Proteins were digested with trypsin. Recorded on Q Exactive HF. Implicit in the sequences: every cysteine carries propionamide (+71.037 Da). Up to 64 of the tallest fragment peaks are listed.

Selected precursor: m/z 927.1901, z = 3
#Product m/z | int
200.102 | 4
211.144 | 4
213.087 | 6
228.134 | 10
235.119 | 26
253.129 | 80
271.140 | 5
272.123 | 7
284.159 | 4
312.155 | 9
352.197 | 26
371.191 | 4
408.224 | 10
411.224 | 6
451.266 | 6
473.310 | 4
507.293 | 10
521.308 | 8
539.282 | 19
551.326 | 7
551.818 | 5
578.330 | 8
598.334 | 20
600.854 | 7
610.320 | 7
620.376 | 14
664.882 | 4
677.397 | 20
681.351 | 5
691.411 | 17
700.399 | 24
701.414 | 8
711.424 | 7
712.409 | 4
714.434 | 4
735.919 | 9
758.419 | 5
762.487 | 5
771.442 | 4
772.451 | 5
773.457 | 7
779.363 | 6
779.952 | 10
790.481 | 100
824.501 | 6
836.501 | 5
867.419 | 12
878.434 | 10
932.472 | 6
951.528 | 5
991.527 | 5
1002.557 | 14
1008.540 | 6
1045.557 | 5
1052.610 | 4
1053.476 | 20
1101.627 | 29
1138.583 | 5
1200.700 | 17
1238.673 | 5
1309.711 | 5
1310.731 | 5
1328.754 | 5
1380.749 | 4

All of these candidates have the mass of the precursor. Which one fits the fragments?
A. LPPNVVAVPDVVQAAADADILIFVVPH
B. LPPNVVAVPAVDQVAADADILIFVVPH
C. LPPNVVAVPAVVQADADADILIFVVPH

The answer is LPPNVVAVPDVVQAAADADILIFVVPH, option A. Count the b and y ions that match: 19 for A, 15 for B and 14 for C.

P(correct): 0.98
Assigned peaks:
m/z 253.129: y(2) +PH
m/z 352.197: y(3) +V
m/z 451.266: y(4) +V
m/z 598.334: y(5) +F
m/z 711.424: y(6) +I
m/z 824.501: y(7) +L
m/z 1052.610: y(9) +DI
m/z 1238.673: y(11) +DA
m/z 1309.711: y(12) +A
m/z 1380.749: y(13) +A
m/z 211.144: b(2) +LP
m/z 521.308: b(5) +PNV
m/z 620.376: b(6) +V
m/z 691.411: b(7) +A
m/z 790.481: b(8) +V
m/z 1002.557: b(10) +PD
m/z 1101.627: b(11) +V
m/z 1200.700: b(12) +V
m/z 1328.754: b(13) +Q
m/z 235.119: y(2)-H2O
m/z 773.457: b(8)-NH3
m/z 762.487: a(8)
m/z 200.102: internal QA
m/z 213.087: internal PD
m/z 228.134: internal VQ
m/z 271.140: internal QAA
m/z 312.155: internal VPD
m/z 408.224: internal PPNV
m/z 411.224: internal VPDV
m/z 473.310: internal LIFV
m/z 507.293: internal PPNVV
m/z 539.282: internal PDVVQ
m/z 578.330: internal PPNVVA
m/z 610.320: internal PDVVQA